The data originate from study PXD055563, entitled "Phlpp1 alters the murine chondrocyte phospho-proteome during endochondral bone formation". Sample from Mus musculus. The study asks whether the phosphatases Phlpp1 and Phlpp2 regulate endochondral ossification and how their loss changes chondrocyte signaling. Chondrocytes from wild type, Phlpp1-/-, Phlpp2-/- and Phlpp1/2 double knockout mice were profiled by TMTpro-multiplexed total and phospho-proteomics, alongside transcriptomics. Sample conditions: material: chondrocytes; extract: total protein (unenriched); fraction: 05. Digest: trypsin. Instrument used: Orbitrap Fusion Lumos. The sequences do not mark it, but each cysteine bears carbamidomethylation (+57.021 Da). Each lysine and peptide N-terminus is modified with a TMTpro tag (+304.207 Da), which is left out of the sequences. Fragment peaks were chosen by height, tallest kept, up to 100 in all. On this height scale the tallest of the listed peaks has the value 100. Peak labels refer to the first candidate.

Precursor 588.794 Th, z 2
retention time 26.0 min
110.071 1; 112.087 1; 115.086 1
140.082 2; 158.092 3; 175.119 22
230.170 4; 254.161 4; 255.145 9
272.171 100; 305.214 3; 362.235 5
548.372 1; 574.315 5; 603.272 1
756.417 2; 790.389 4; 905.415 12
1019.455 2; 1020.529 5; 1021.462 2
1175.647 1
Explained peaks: 175.12 = y1, 272.17 = y2, 603.27 = y5, 362.24 = b1, 574.32 = b3, 790.39 = b5, 905.42 = b6, 158.09 = y1-NH3, 254.16 = y2-H2O, 255.15 = y2-NH3, 112.09 = R-NH3 immonium, 305.21 = whole tag
Peptide call: GPDTDDPR
Probability correct: 99%
Next best: none
Mods: only the fixed ones
Calculated monoisotopic mass: 1175.5743 Da
Share of listed intensity explained: 88%
Bond coverage: 5 of 7
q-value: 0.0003
Protein match: Protein kinase C alpha type (Prkca, P20444)
Taxon: Mus musculus